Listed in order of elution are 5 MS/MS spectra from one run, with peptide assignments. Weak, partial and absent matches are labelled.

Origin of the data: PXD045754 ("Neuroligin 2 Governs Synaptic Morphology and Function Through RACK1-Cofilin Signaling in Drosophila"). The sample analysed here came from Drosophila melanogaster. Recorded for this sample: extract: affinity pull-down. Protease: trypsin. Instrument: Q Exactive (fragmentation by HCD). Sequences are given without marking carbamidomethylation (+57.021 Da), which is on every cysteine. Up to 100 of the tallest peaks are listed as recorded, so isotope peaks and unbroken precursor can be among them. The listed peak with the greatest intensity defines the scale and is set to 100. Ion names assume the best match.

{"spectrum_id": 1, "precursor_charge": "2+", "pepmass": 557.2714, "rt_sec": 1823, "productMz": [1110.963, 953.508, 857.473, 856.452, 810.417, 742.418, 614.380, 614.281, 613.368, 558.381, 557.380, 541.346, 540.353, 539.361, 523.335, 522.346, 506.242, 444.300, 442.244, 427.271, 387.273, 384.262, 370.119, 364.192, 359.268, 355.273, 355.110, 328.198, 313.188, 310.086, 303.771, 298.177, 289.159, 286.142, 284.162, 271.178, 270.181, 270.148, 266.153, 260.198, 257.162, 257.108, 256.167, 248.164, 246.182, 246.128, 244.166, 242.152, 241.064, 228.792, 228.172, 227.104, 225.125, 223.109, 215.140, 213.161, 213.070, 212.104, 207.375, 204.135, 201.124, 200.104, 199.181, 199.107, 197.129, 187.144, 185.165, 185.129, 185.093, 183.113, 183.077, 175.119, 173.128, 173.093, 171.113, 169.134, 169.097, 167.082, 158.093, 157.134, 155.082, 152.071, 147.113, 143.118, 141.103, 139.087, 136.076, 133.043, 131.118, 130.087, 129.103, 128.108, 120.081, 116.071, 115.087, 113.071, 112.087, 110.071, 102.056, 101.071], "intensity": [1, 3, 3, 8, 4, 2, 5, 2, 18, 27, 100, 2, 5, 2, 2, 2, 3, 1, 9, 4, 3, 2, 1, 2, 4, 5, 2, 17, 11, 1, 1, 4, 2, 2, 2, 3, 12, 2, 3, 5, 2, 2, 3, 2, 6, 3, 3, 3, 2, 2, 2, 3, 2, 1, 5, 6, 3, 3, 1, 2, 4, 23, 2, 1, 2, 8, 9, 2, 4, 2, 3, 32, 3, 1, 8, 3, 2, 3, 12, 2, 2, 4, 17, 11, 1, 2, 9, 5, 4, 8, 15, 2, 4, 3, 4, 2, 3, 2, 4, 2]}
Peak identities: [(175.119, "y1"), (387.273, "y3"), (613.368, "y5"), (742.418, "y6"), (856.452, "y7"), (953.508, "y8"), (158.093, "y1-17"), (257.162, "y2-17"), (355.110, "b3-17"), (133.043, "a1"), (102.056, "immonium E"), (112.087, "immonium R-17")]
Candidate peptides:
#1 CPNEPELVR 0.90
Precursor mass error: -0.2 ppm; Observed mass: 1112.528 Da

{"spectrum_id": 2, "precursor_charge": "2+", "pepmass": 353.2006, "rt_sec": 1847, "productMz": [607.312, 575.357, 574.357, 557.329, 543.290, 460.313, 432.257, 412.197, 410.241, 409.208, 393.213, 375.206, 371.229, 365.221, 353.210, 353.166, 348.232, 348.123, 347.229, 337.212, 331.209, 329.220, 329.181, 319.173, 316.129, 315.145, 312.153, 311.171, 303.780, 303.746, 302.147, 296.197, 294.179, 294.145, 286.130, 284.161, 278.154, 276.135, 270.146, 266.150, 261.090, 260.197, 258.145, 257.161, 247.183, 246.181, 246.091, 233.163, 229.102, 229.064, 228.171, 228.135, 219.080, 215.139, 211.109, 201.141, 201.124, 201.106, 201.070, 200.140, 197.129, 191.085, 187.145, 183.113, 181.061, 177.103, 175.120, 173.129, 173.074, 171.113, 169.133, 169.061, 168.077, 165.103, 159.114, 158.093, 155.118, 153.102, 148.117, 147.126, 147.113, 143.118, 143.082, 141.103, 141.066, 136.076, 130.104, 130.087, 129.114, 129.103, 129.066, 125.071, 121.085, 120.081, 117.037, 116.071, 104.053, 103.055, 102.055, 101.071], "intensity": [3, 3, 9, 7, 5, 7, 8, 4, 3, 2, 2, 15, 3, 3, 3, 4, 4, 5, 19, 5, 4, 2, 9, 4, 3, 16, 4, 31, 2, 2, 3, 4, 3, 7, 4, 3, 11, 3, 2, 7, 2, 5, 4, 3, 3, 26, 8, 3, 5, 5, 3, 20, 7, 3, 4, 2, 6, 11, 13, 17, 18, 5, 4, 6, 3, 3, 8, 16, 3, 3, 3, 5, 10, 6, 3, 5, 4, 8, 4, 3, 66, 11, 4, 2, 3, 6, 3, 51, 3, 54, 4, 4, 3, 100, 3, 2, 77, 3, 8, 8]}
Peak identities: nothing assigned
Candidate peptides: none found
Observed mass: 704.387 Da

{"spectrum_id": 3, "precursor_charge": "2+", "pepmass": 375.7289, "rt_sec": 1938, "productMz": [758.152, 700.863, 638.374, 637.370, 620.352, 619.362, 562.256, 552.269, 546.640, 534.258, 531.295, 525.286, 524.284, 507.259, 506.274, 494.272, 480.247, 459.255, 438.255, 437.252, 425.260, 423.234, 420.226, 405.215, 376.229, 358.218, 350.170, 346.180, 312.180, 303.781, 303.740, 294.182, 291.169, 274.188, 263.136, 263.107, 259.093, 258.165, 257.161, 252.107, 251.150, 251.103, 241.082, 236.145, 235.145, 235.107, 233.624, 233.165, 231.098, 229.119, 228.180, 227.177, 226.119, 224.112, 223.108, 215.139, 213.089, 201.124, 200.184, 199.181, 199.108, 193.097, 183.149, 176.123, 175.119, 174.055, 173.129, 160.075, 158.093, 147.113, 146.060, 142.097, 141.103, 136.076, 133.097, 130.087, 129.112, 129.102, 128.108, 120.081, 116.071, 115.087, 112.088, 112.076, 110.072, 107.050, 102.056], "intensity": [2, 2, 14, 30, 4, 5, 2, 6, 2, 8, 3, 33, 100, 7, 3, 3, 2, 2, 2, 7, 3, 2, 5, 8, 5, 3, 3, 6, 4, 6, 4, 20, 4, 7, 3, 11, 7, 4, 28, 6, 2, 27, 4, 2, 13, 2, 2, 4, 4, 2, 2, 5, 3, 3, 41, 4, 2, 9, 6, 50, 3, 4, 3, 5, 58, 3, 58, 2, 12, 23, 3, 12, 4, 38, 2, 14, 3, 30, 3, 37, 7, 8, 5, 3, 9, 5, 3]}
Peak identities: nothing assigned
Candidate peptides: unidentified
Observed mass: 749.443 Da

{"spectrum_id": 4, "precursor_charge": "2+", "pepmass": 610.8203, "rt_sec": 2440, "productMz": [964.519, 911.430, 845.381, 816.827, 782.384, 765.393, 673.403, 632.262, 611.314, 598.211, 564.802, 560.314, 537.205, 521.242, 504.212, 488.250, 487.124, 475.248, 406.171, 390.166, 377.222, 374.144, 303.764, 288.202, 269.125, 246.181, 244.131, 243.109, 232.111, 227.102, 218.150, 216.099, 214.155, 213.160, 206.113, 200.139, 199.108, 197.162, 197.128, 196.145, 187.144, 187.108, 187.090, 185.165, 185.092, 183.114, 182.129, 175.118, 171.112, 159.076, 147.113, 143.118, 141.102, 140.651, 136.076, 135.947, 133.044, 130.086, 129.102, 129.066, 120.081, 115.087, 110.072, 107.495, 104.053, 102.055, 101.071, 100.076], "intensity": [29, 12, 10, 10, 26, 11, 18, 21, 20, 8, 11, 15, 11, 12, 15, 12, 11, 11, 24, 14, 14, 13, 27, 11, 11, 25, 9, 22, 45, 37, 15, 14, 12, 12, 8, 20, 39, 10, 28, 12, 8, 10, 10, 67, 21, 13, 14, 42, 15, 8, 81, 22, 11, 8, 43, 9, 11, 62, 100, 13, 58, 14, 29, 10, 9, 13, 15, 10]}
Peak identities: [(147.113, "y1"), (246.181, "y2"), (377.222, "y3"), (782.384, "y6"), (911.430, "y7"), (213.160, "b2"), (129.102, "y1-18"), (130.086, "y1-17"), (488.250, "y4-17"), (185.165, "a2"), (390.166, "PEY internal"), (406.171, "YNQ internal"), (504.212, "PEYN internal"), (101.071, "immonium Q"), (102.055, "immonium E"), (104.053, "immonium M"), (136.076, "immonium Y")]
Candidate peptides:
#1 LVPEYNQMVK 0.90
Precursor mass error: -0.9 ppm; Protein: Serpin 38F, isoform A (Spn38F, Q9VII7); Observed mass: 1219.626 Da

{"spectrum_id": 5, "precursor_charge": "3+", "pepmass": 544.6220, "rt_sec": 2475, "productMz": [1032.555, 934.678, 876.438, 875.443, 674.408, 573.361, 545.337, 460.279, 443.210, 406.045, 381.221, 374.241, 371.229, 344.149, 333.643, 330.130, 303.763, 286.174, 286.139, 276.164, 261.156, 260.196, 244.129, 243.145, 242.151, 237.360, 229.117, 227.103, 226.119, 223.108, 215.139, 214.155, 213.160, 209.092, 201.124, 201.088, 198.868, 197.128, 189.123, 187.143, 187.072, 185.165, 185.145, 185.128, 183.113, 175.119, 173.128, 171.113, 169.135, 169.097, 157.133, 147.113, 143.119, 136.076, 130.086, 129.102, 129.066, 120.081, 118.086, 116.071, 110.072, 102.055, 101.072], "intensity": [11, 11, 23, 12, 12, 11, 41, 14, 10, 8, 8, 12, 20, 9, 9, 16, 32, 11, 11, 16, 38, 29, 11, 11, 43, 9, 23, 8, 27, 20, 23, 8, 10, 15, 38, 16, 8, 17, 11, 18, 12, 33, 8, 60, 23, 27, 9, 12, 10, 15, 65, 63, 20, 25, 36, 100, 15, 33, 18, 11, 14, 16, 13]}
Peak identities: [(147.113, "y1"), (260.196, "y2"), (460.279, "y4"), (573.361, "y5"), (674.408, "y6"), (1032.555, "y10"), (229.117, "b2"), (129.102, "y1-18"), (130.086, "y1-17"), (371.229, "y3-18"), (201.124, "a2"), (226.119, "GSV-18 internal"), (244.129, "GSV internal"), (286.174, "TLA internal"), (102.055, "immonium E")]
Candidate peptides:
#1 IDENKDGSVTLAELK 0.98
Precursor mass error: +1.7 ppm; Protein: Reticulocalbin-3 (scf, Q9W0H8); Observed mass: 1630.844 Da